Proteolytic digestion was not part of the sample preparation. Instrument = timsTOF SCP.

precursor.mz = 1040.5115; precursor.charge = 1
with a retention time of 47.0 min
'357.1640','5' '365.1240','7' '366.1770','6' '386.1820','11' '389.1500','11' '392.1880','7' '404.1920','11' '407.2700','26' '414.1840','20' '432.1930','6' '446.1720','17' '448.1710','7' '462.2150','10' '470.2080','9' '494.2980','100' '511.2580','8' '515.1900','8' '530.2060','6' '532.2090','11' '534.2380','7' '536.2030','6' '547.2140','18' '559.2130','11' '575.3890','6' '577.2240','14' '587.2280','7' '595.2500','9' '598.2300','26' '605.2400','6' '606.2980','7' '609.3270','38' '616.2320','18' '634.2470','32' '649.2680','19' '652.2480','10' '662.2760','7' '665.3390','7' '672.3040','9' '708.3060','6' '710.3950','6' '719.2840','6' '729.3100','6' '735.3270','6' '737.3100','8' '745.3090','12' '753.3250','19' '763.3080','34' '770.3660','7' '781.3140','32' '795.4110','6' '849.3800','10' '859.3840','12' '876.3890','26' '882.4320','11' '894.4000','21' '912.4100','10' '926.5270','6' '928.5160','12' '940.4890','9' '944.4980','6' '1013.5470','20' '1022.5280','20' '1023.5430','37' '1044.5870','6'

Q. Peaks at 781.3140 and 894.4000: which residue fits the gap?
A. A gap of 113.0860 fits leucine or isoleucine (L/I), residue mass 113.0841.

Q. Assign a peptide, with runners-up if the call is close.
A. TGSWDSFLK
Confidence: confident, 99%

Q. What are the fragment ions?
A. 494.2980 (y4) | 609.3270 (y5) | 763.3080 (b7-H2O) | 781.3140 (b7) | 634.2470 (b6) | 407.2700 (y3) | 876.3890 (b8-H2O) | 894.4000 (b8) | 414.1840 (b4-H2O) | 753.3250 (a7) | 616.2320 (b6-H2O) | 547.2140 (b5) | 446.1720 (int. GSWD) | 389.1500 (int. SWD) | 882.4320 (y7) | 404.1920 (a4) | 432.1930 (b4) | 795.4110 (y6)

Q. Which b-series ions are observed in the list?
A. b4, b5, b6, b7 and b8.

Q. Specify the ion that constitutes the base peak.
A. m/z 494.2980 is labelled y4, which refers to the last 4 residues (SFLK), charge 1+.

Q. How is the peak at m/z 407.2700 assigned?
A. The peak at m/z 407.2700 is the ion y3, which here means the last 3 residues (FLK), charge 1+.